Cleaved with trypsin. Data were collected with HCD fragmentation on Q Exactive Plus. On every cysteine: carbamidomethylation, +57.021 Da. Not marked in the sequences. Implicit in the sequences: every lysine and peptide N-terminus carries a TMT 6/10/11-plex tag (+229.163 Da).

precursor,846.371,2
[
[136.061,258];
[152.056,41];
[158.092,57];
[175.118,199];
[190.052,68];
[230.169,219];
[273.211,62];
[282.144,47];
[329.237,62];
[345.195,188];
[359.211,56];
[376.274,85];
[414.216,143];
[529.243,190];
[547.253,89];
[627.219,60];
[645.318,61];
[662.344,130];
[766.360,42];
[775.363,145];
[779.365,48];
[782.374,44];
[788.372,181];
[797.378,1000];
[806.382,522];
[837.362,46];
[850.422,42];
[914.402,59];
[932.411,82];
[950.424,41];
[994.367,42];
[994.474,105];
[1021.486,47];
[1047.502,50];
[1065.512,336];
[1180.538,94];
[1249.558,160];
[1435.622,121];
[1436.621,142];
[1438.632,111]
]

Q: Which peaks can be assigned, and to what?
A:
158.092	y1-NH3
175.118	y1
230.169	tag ion
345.195	b1
414.216	b2-H3PO4
529.243	b3-H3PO4
627.219	b3
645.318	y6-NH3
662.344	y6
797.378	p-H3PO4^2
837.362	p-H2O^2
850.422	y8
932.411	b8-H3PO4
994.474	y10
1047.502	y11-H2O
1065.512	y11
1180.538	y12
1249.558	y13-H3PO4

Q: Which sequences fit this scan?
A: DS[+79.9663]DAGSSTPTTSTR, 99%

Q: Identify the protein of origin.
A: SWI/SNF-related matrix-associated actin-dependent regulator of chromatin subfamily A member 4 (SMARCA4, P51532), residues 1416 to 1429.

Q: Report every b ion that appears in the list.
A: b1 and b3.